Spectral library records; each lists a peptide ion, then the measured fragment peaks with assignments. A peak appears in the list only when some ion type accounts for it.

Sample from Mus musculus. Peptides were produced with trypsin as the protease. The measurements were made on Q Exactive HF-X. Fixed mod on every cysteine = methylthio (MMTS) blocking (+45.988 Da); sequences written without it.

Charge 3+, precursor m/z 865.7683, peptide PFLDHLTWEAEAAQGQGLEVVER
1) [101.072, 43] <immonium Q>
2) [120.081, 40] <immonium F>
3) [159.092, 60] <immonium W>
4) [175.119, 40] <y1>
5) [502.299, 36] <y4>
6) [631.340, 33] <y5>
7) [670.320, 48] <b11++>
8) [744.422, 33] <y6>
9) [801.448, 100] <y7>
10) [986.528, 88] <y9>
11) [1010.512, 29] <b8>
12) [1097.560, 32] <y10-NH3>
13) [1114.582, 32] <y10>
14) [1139.554, 100] <b9>
15) [1185.614, 34] <y11>
Assignment confidence: almost certain

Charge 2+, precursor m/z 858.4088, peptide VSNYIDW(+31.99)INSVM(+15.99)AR
1) [136.076, 22] <immonium Y>
2) [175.119, 14] <y1>
3) [187.109, 10] <b2>
4) [246.157, 13] <y2>
5) [283.140, 31] <b3-H2O>
6) [301.151, 44] <b3>
7) [393.192, 20] <y3>
8) [428.262, 10] <y4-CH4SO>
9) [436.219, 28] <a4>
10) [464.216, 21] <b4>
11) [492.258, 12] <y4>
12) [629.336, 33] <y6-CH4SO>
13) [693.333, 47] <y6>
14) [742.422, 11] <y7-CH4SO>
15) [806.416, 10] <y7>
16) [960.486, 28] <y8-CH4SO>
17) [1024.487, 10] <y8>
18) [1075.518, 100] <y9-CH4SO>
19) [1139.507, 61] <y9>
20) [1188.597, 55] <y10-CH4SO>
21) [1252.598, 30] <y10>
Assignment confidence: highly likely